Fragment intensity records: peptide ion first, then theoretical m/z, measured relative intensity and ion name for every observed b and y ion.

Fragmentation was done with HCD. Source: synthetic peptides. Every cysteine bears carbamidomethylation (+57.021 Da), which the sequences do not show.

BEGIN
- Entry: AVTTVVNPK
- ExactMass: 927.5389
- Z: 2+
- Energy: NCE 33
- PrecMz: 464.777
mz           INTENSITY    label
--------------------------------------
758.441      1000         y7
657.393      460          y6
556.345      550          y5
457.277      450          y4
379.724      10           y7²⁺
358.208      370          y3
329.200      20           y6²⁺
272.160      70           b3
244.166      610          y2
171.113      530          b2
147.113      50           y1
END

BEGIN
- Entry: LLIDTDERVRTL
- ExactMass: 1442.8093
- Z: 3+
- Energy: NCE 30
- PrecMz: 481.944
mz           INTENSITY    label
--------------------------------------
665.870      290          y11²⁺
609.328      1000         y10²⁺
552.786      280          y9²⁺
495.272      150          y8²⁺
387.235      160          y6²⁺
322.714      20           y5²⁺
227.175      100          b2
END

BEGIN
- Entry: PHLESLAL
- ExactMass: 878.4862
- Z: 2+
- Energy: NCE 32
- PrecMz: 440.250
mz           INTENSITY    label
--------------------------------------
748.399      190          b7
677.362      340          b6
564.278      510          b5
477.246      270          b4
348.203      180          b3
282.642      30           b5²⁺
235.119      750          b2
203.139      420          y2
132.102      1000         y1
END